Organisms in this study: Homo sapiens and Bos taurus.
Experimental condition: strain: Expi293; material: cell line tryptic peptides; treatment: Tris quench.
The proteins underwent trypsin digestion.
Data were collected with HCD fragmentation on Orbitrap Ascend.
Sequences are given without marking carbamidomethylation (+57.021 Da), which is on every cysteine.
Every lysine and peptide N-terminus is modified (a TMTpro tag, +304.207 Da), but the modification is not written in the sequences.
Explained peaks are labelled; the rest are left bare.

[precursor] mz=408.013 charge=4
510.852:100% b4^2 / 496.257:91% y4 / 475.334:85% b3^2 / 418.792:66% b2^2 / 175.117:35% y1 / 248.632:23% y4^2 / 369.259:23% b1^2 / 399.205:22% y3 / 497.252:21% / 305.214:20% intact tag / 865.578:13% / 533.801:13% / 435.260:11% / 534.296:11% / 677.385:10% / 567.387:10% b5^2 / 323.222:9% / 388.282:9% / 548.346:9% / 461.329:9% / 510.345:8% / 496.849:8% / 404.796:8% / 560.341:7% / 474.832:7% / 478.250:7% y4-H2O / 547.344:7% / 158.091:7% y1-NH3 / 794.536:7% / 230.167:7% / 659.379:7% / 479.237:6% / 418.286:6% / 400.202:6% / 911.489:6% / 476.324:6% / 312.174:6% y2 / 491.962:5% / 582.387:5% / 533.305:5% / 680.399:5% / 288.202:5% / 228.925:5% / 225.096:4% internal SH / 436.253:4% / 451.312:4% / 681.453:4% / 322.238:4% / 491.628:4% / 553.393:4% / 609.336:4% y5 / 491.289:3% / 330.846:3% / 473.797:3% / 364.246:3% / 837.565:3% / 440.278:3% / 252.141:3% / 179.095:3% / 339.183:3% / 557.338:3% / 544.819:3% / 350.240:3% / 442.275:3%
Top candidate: KVLALPSHR (secure, 99%)
Modifications: only the fixed ones | Elemental formula: C62[13C]14H131N17[15N]4O17 | Measured neutral mass: 1628.023 Da